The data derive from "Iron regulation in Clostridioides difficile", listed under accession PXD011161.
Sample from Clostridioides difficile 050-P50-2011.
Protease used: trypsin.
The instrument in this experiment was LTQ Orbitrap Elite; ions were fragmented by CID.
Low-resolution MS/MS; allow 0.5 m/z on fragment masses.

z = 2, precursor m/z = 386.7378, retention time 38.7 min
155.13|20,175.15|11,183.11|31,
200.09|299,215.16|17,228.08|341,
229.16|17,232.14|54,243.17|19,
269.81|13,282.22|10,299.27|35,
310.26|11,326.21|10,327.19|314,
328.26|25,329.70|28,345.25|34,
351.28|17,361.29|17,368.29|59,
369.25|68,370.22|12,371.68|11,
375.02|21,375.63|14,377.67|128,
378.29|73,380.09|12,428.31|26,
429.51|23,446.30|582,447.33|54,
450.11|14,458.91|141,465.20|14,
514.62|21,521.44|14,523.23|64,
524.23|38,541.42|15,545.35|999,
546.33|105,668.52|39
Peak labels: [(232.14, "y2 +GR"), (345.25, "y3 +L"), (446.30, "y4 +T"), (545.35, "y5 +V"), (329.70, "y6²⁺ +L"), (228.08, "b2 +NL"), (327.19, "b3 +V"), (200.09, "a2"), (299.27, "a3"), (377.67, "p-H2O²⁺"), (447.33, "y4+i"), (546.33, "y5+i")]
Top hit: NLVTLGR
Certainty: 99%
Elemental formula: C33H61N11O10; Calculated monoisotopic mass: 771.4603 Da; Explained intensity: 77%; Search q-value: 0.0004; Residues whose order the peaks leave open: G6-R7